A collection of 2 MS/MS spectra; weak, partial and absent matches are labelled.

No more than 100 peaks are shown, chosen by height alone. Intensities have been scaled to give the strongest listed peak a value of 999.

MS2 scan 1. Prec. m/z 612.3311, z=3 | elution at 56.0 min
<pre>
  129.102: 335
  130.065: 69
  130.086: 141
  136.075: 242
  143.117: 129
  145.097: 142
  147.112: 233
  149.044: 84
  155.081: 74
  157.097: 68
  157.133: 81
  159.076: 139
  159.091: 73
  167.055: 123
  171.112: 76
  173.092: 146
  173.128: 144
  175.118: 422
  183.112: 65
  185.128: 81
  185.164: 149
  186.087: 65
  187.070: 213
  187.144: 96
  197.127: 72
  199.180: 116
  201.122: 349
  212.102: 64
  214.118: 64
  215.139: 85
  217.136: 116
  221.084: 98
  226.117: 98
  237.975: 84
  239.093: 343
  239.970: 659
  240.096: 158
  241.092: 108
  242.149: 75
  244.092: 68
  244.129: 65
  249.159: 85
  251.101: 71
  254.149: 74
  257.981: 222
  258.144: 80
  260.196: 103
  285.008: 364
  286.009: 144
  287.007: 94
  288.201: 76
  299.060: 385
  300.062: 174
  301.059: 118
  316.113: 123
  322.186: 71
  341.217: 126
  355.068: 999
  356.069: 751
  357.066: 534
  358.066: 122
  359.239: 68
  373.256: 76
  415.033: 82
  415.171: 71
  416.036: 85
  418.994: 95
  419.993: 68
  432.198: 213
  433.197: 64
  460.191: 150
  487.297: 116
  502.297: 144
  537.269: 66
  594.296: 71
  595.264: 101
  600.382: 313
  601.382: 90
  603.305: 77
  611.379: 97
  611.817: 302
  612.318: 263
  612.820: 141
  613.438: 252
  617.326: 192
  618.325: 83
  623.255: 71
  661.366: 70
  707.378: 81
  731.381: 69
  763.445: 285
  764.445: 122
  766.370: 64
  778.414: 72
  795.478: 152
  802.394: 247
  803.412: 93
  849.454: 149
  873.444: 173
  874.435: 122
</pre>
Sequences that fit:
1. GNTALHIAALAGQDEVVR (probable, 90%)
Modified residues: none
Calculated monoisotopic mass: 1833.9697 Da
Cleavages seen: 10 of 17
Peak assignments: y(1)+ 175.118 | y(7)+ 802.394 | y(5)+ 617.326 | y(8)+ 873.444 | b(9)+ 849.454 | y(4)+ 502.297 | y(5)+ isotope 618.325 | b(7)+ 707.378 | y(3)+ 373.256 | b(8)+ 778.414 | b(6)+ 594.296

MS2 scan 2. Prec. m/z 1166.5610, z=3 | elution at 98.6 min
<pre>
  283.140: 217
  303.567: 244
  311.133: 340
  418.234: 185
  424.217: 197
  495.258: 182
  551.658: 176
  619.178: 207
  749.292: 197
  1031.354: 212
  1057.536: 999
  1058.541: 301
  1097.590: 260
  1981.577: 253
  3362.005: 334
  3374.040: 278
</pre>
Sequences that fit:
1. (pyro)-QGAALASVGQLHLAWHEGLDQC(cam)DPGWLADGSVR (possible, 60%)
2. none of these (possible, 40%)
Peak assignments: y(10)+ 1057.536 | b(4)+ 311.133 | y(10)+ isotope 1058.541 | a(4)+ 283.140 | b(5)+ 424.217 | y(4)+ 418.234 | b(6)+ 495.258

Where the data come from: Species sampled: Homo sapiens. Proteolytic enzyme: trypsin. Spectra were acquired by HCD fragmentation; the instrument was Q Exactive.